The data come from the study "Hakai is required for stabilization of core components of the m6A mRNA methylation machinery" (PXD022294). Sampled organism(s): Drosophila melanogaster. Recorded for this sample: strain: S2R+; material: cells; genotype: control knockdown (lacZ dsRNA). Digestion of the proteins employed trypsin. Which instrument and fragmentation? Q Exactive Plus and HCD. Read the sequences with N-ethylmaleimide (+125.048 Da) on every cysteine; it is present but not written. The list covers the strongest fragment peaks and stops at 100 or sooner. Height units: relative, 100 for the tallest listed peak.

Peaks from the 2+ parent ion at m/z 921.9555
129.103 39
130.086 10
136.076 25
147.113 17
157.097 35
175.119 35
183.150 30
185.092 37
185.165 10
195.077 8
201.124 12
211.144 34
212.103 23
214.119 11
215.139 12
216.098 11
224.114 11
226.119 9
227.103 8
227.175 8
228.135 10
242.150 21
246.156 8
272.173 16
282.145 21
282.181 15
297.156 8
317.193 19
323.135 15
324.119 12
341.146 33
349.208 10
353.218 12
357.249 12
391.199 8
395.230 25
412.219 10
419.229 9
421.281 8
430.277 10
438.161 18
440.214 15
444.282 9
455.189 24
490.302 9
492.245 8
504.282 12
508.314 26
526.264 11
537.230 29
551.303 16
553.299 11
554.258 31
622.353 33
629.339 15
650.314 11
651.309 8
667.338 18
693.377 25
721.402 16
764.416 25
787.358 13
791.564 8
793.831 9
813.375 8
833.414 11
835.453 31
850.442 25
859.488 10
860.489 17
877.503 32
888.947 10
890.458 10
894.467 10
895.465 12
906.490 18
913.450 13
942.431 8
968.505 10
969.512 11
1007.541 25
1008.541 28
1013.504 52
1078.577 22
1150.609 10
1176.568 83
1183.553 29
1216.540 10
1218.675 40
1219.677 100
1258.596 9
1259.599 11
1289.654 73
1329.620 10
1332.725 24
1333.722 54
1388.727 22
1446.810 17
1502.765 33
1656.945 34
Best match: NPENVLYYEQYIAAR (prob. 0.99)
PTMs: none
Elemental formula: C84H123N21O26
Mass error: +0.9 ppm
Share of listed intensity explained: 35%
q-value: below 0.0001
From protein: N(Alpha)-acetyltransferase 15/16, isoform A (Naa15-16, Q9VWI2)
Position in protein: 254-268
Species: Drosophila melanogaster
Annotated peaks: 136.076 imm(Y), 175.119 y(1), 195.077 b(2)-NH3, 212.103 b(2), 246.156 y(2), 317.193 y(3), 323.135 b(3)-H2O, 324.119 b(3)-NH3, 341.146 b(3), 419.229 internal-YIAA, 430.277 y(4), 438.161 b(4)-NH3, 440.214 internal-PENV, 455.189 b(4), 526.264 a(5), 537.230 b(5)-NH3, 553.299 internal-PENVL, 554.258 b(5), 650.314 b(6)-NH3, 667.338 b(6), 721.402 y(6), 813.375 b(7)-NH3, 833.414 y(7)-NH3, 850.442 y(7), 913.450 precursor-NH3^2, 1013.504 y(8), 1176.568 y(9), 1289.654 y(10), 1388.727 y(11), 1502.765 y(12)
Likely also present: DAKEQSQPSSSLPIAAAATAAAAATTTTK (3+, m/z 920.47): 147.113 y(1), 349.208 y(3), 551.303 y(5), 693.377 y(7), 764.416 y(8), 787.358 b(7), 835.453 y(9), 906.490 y(10), 1007.541 y(11), 1078.577 y(12), 1258.596 b(12)